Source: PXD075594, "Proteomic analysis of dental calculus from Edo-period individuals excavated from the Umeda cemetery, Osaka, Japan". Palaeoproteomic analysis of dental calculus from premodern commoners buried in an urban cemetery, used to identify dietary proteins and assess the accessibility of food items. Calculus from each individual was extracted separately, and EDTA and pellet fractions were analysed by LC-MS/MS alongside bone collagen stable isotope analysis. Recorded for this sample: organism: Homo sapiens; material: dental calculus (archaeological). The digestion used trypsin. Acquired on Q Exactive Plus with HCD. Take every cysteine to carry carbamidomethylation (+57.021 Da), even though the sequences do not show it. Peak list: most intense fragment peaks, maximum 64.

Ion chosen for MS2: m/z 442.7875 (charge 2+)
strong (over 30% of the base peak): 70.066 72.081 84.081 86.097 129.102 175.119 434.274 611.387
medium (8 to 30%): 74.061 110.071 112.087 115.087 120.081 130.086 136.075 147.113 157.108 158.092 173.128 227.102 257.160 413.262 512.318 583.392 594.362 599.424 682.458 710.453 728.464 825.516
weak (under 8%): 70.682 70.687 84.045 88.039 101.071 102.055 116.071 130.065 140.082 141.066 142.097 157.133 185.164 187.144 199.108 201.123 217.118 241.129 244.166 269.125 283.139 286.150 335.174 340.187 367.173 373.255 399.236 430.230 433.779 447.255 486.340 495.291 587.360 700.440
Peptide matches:
#1 REILVVR (50%)
#2 RELIVVR (50%)
Neutral mass: 883.560 Da
Peak labels for the leading candidate: 72.08: imm(V); 84.05: imm(E-H2O); 86.10: imm(L/I); 102.06: imm(E); 112.09: imm(R-NH3); 157.11: y1-H2O; 158.09: y1-NH3; 175.12: y1; 257.16: y2-NH3; 269.13: b2-NH3; 286.15: b2; 373.26: y3; 399.24: b3; 433.78: parent-H2O++; 434.27: parent-NH3++; 486.34: y4; 495.29: b4-NH3; 512.32: b4; 583.39: a5; 594.36: b5-NH3; 599.42: y5; 611.39: b5; 682.46: a6; 710.45: b6; 728.46: y6